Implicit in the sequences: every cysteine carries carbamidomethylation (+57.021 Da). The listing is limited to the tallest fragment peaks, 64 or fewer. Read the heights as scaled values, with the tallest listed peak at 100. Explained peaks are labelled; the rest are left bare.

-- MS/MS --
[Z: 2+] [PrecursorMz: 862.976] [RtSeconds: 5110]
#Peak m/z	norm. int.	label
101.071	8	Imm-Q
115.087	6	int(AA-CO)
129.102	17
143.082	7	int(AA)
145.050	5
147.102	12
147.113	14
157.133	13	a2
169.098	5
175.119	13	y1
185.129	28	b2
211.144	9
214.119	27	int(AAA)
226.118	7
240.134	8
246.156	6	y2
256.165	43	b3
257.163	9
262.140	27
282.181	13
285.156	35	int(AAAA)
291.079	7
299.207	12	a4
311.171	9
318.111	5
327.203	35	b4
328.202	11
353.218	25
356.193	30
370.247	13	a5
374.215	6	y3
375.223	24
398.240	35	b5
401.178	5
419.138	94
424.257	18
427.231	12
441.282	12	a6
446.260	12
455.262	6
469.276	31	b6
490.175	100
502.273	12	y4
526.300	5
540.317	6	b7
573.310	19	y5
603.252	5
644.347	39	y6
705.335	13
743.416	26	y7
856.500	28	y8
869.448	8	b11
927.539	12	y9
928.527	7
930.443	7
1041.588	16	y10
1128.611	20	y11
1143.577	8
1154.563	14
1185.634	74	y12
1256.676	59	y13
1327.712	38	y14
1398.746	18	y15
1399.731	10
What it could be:
* ALAAAAAGSNALVAAQQAR - 99%
Modified residues: none | Intensity explained: 56% | Backbone bonds with an ion: 17 of 18 | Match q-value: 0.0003 | Observed mass: 1723.937 Da | Order not fixed by the main ion series: A1-L2

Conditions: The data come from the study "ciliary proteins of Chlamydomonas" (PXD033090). The sample was taken from Chlamydomonas reinhardtii. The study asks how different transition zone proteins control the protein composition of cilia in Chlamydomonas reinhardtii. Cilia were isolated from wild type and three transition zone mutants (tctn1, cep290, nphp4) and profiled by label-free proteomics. Experimental condition: strain: 21gr (CC-1690, mt+); genotype: wild type; material: cilia. Proteins were cut into peptides with trypsin. Mass spectrometer Q Exactive HF, fragmentation HCD.